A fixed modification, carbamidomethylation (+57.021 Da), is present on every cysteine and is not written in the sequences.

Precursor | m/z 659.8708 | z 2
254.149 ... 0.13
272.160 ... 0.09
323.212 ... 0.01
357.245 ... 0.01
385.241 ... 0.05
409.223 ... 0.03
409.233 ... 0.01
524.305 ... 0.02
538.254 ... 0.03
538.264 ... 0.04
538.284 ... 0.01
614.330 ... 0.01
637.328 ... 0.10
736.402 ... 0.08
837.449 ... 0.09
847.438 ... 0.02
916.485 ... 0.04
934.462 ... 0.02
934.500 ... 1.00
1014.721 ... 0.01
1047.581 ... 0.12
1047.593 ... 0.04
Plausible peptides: {"ASLLPTVVESFR": "99%"}
PTMs: none | Formula: C60H99N15O18 | Calculated monoisotopic mass: 1317.7293 Da | Precursor error: -1.7 ppm | Intensity explained: 91% | Source protein: Cobyric acid synthase (cobQ, A0A0H3C8A6) | Residues: 108-119 | Neutral mass: 1317.727 Da
Identified fragments:
254.15,b(3)-H2O
272.16,b(3)
385.24,b(4)
409.22,y(3)
524.31,y(9)(2+)
538.26,y(4)
637.33,y(5)
736.40,y(6)
837.45,y(7)
916.49,y(8)-H2O
934.50,y(8)
1047.58,y(9)

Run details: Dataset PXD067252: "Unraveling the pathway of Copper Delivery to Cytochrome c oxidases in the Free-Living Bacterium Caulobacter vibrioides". Species: Caulobacter vibrioides NA1000. Conditions of this sample: strain: NA1000; material: whole cells. Digestion of the proteins employed trypsin. What were the spectra measured on? timsTOF Pro.